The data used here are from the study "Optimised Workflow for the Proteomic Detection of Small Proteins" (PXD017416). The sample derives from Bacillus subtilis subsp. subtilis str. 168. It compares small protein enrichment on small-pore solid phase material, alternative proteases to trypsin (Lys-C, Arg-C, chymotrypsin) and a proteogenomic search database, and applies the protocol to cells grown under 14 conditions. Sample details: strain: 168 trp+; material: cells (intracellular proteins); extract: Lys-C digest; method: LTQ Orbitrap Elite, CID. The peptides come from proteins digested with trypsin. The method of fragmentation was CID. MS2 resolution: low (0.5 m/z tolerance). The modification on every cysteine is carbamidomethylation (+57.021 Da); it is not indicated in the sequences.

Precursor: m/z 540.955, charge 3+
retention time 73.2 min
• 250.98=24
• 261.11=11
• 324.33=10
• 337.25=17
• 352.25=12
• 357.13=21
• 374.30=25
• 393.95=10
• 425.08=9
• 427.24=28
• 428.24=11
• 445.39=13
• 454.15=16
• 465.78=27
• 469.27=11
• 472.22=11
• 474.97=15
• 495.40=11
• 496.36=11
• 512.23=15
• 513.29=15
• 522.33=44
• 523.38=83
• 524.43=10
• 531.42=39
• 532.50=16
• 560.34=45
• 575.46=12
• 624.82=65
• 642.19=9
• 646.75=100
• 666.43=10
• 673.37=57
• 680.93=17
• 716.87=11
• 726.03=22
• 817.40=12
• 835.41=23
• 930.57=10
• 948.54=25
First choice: AVDSVFDTILDALKN (0.99)
Modified residues: none; Share of listed intensity explained: 46%; Bonds covered: 8 of 14; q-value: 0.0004; Protein match: DNA-binding protein HU 1 (hbs, P08821); Protein positions: 24-38; Species: Bacillus subtilis; Neutral mass: 1619.843 Da; Stretches of unproven order: A1-V2, D3-V5, F6-T8, K14-N15
Explained peaks:
673.37: y_6
560.34: y_5
522.33: b_10-H2O++
531.42: b_10++
465.78: b_9-H2O++
374.30: y_3
948.54: b_9
835.41: b_8
726.03: y_13++
337.25: y_6++
680.93: b_13++
474.97: b_9++
445.39: y_4
817.40: b_8-H2O
575.46: y_10++
261.11: y_2
472.22: b_5
393.95: y_7++